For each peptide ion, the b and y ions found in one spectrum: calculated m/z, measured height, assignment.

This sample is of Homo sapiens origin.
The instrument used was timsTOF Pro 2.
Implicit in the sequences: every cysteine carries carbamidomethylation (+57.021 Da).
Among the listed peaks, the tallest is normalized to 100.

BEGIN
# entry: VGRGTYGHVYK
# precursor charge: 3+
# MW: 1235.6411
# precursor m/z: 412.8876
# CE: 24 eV
Peak m/z  Relative intensity  annotation
310.176  59  y2
383.698  100  y6²⁺
409.245  41  y3
414.709  63  b8²⁺
464.243  67  b9²⁺
471.267  20  b5
569.294  51  y10²⁺
603.325  80  y5
691.352  47  b7
766.388  31  y6
828.411  64  b8
END

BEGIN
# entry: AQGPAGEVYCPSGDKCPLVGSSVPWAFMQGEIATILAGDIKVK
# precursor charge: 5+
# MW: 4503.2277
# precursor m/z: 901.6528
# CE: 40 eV
Peak m/z  Relative intensity  annotation
425.214  55  b5
487.360  30  y4
621.395  41  y12²⁺
659.409  27  y6
710.347  30  b8
730.446  19  y7
843.530  33  y8
843.977  67  y16²⁺
873.410  11  b9
917.511  31  y17²⁺
944.422  43  b18²⁺
956.614  20  y9
993.956  36  b19²⁺
1033.441  33  b10
1046.069  38  y19²⁺
1057.662  37  y10
1094.595  100  y20²⁺
1128.699  39  y11
1159.033  52  b23²⁺
1241.783  26  y12
1259.672  34  y24²⁺
1365.749  30  y26²⁺
1677.700  13  b16
END

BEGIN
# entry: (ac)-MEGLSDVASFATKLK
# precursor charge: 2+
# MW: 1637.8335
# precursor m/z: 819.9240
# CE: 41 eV
Peak m/z  Relative intensity  annotation
260.197  71  y2
303.101  82  b2
360.122  92  b3
388.292  60  y3
473.206  51  b4
489.340  53  y4
560.238  52  b5
560.377  31  y5
707.445  77  y6
774.334  29  b7
794.477  52  y7
845.371  35  b8
865.514  32  y8
932.403  38  b9
964.583  100  y9
1079.609  33  y10
1166.642  61  y11
1279.726  38  y12
1336.747  22  y13
END

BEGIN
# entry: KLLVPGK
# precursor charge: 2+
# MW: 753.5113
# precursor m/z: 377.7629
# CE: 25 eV
Peak m/z  Relative intensity  annotation
242.186  97  b2
301.187  100  y3
355.270  45  b3
400.255  22  y4
454.339  78  b4
513.340  57  y5
608.413  69  b6
626.424  89  y6
END

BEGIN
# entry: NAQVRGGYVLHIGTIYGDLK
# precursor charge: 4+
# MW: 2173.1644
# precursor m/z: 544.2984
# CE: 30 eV
Peak m/z  Relative intensity  annotation
298.158  76  y5²⁺
342.183  60  b7²⁺
432.245  65  y4
490.277  26  y9²⁺
558.806  42  y10²⁺
569.315  100  b5
595.309  34  y5
615.348  71  y11²⁺
654.862  24  b12²⁺
683.358  66  b7
708.393  49  y6
790.439  5  b15²⁺
803.435  56  y15²⁺
809.440  37  y7
846.422  53  b8
866.462  59  y8
900.481  28  b17²⁺
945.490  49  b9
957.995  52  b18²⁺
979.546  88  y9
1030.568  51  y19²⁺
1058.574  60  b10
1116.605  39  y10
END

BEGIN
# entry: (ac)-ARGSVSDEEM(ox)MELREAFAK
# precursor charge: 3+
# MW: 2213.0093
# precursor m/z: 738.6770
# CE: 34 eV
Peak m/z  Relative intensity  annotation
365.218  63  y3
513.278  75  b5
600.310  79  b6
715.337  70  b7
834.483  35  y7
844.380  67  b8
851.377  100  y14²⁺
972.938  96  y17²⁺
973.422  67  b9
1034.459  75  b18²⁺
1241.602  71  y10
1380.541  71  b12
END

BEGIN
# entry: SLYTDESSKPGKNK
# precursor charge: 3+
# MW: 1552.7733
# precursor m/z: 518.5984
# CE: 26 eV
Peak m/z  Relative intensity  annotation
543.325  15  y5
545.280  27  y10²⁺
595.804  33  y11²⁺
671.420  32  y6
677.336  100  y12²⁺
733.878  24  y13²⁺
845.484  17  y8
1089.553  3  y10
1190.601  13  y11
END

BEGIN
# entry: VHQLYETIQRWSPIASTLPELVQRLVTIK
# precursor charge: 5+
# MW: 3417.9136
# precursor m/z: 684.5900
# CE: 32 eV
Peak m/z  Relative intensity  annotation
260.197  32  y2
361.245  28  y3
429.282  68  y7²⁺
478.277  29  b4
599.880  32  y10²⁺
634.841  99  b10²⁺
641.341  40  b5
648.406  100  y11²⁺
704.948  63  y12²⁺
727.881  47  b11²⁺
755.472  49  y13²⁺
770.383  21  b6
771.397  83  b12²⁺
798.988  48  y14²⁺
834.506  46  y15²⁺
857.557  20  y7
871.431  24  b7
876.465  37  b14²⁺
911.984  46  b15²⁺
939.575  27  y17²⁺
955.500  31  b16²⁺
956.625  37  y8
984.515  22  b8
1006.023  42  b17²⁺
1112.573  5  b9
1295.805  21  y11
1454.754  22  b11
END

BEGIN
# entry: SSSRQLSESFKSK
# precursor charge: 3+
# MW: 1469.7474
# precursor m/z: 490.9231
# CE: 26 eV
Peak m/z  Relative intensity  annotation
362.240  26  y3
418.204  23  b4
509.308  27  y4
546.263  27  b5
596.340  47  y5
605.333  36  y10²⁺
648.849  100  y11²⁺
659.347  15  b6
692.365  46  y12²⁺
725.383  24  y6
746.379  20  b7
812.415  19  y7
875.422  7  b8
1109.522  18  b10
END

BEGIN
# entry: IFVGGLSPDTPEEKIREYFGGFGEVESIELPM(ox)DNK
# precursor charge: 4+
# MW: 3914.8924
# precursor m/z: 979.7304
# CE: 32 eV
Peak m/z  Relative intensity  annotation
261.160  39  b2
310.639  40  y5²⁺
360.228  21  b3
376.183  53  y3
488.244  37  y8²⁺
531.760  32  y9²⁺
620.271  82  y5
733.355  32  y6
792.419  51  b15²⁺
862.398  100  y7
975.482  29  y8
1062.514  57  y9
1191.556  38  y10
1220.613  48  b22²⁺
1290.625  25  y11
1363.179  25  b25²⁺
END

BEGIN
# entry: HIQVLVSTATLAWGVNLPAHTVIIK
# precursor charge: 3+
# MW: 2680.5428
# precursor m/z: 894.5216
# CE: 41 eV
Peak m/z  Relative intensity  annotation
260.197  54  y2
373.281  45  y3
379.209  89  b3
475.277  67  b9²⁺
478.277  59  b4
525.801  41  b10²⁺
573.397  65  y5
582.343  85  b11²⁺
591.361  97  b5
602.874  100  y11²⁺
617.861  71  b12²⁺
690.430  53  b6
724.425  46  y13²⁺
739.412  76  b14²⁺
759.943  6  y14²⁺
878.509  51  b8
878.546  82  y8
902.509  58  b17²⁺
991.630  50  y9
996.568  58  y19²⁺
1050.594  14  b10
1105.673  53  y10
1155.142  59  b22²⁺
1204.741  14  y11
1211.684  54  b23²⁺
1216.207  72  y23²⁺
1234.715  60  b12
1261.763  20  y12
1268.226  41  b24²⁺
1447.842  39  y13
END

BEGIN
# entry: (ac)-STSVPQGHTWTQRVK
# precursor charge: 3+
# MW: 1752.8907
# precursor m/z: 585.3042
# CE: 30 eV
Peak m/z  Relative intensity  annotation
530.341  5  y4
556.802  14  y9²⁺
620.831  11  y10²⁺
631.389  17  y5
669.357  100  y11²⁺
718.891  16  y12²⁺
762.408  32  y13²⁺
812.931  3  y14²⁺
817.468  8  y6
918.516  12  y7
937.437  8  b9
1055.574  5  y8
1112.596  4  y9
END

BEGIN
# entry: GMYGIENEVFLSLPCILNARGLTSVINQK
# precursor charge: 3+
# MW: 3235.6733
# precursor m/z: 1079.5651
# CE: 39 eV
Peak m/z  Relative intensity  annotation
352.133  48  b3
389.214  26  y3
409.154  43  b4
502.298  23  y4
522.238  72  b5
558.330  28  y10²⁺
593.849  28  y11²⁺
650.870  45  y12²⁺
651.281  81  b6
688.399  25  y6
707.412  27  y13²⁺
763.954  21  y14²⁺
765.324  24  b7
789.446  25  y7
892.496  78  y16²⁺
894.366  58  b8
949.038  100  y17²⁺
959.552  8  y9
992.554  66  y18²⁺
993.435  51  b9
1049.096  73  y19²⁺
1122.630  84  y20²⁺
1139.572  6  b20²⁺
1140.503  20  b10
1172.164  42  y21²⁺
1224.624  18  b22²⁺
1236.686  23  y22²⁺
1253.587  26  b11
1293.707  58  y23²⁺
1340.619  15  b12
1358.229  42  y24²⁺
1368.198  21  b25²⁺
1414.771  25  y25²⁺
1424.740  13  b26²⁺
1443.281  11  y26²⁺
1453.703  32  b13
1524.813  22  y27²⁺
END

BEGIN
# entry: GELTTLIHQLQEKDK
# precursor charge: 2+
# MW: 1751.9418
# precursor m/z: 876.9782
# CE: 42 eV
Peak m/z  Relative intensity  annotation
300.155  92  b3
519.277  61  y4
615.335  71  b6
647.336  100  y5
760.420  94  y6
865.478  52  b8
888.479  57  y7
993.536  44  b9
1025.537  83  y8
1106.620  95  b10
1138.621  56  y9
1234.679  93  b11
1363.722  51  b12
1453.801  10  y12
1566.885  74  y13
1606.844  50  b14
END